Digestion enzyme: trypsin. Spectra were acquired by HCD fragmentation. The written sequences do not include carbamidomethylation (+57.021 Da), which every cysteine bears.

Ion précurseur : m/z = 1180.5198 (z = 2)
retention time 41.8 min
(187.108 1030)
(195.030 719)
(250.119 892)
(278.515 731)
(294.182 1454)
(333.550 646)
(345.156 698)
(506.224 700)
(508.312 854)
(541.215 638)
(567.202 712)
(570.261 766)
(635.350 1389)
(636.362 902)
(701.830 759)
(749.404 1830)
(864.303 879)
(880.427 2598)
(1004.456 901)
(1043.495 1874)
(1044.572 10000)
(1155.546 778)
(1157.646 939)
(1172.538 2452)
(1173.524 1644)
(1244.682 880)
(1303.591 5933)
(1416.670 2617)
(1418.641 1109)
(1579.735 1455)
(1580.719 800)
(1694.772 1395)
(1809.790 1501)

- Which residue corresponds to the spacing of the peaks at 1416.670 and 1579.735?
  Peak-to-peak difference 163.065; matches tyrosine (Y), residue mass 163.063.

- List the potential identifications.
  VSSNYDDYIMEYMNNNLFK (0.99)

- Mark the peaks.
  b2 (187.108) | y2 (294.182) | y5 (635.350) | y6 (749.404) | y7 (880.427) | y8 (1043.495) | y9 (1172.538) | y10 (1303.591) | y11 (1416.670) | y12 (1579.735) | y13 (1694.772) | y14 (1809.790)

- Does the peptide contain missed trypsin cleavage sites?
  Count: 0.

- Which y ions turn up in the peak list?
  y2, y5, y6, y7, y8, y9, y10, y11, y12, y13 and y14.